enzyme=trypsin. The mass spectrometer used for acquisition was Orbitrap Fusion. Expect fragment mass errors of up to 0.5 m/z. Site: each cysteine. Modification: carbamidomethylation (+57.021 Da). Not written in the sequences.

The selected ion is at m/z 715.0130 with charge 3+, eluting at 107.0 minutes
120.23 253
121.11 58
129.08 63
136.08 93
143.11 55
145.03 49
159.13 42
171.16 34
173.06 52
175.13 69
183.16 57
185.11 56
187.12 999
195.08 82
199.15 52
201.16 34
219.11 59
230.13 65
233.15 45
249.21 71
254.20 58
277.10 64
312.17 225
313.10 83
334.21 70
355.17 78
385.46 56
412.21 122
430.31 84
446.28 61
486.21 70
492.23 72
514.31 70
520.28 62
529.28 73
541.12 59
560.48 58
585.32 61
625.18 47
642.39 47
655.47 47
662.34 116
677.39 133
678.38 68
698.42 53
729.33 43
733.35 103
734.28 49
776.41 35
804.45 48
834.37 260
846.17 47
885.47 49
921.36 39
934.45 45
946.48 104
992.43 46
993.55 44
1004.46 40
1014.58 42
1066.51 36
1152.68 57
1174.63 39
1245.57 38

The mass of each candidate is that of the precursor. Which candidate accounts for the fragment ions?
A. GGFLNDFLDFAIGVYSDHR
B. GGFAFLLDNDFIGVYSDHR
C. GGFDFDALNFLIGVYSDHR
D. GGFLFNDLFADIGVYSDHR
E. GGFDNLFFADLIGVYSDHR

GGFDNLFFADLIGVYSDHR, choice E.

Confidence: 99%
Fragment matches: 120.23 = immonium F, 136.08 = immonium Y, 175.13 = y1, 312.17 = y2, 514.31 = y4, 677.39 = y5, 678.38 = y5 M+1, 733.35 = b7-H2O, 776.41 = y6, 946.48 = y8, 1066.51 = b10-H2O, 1174.63 = y10, 1245.57 = y11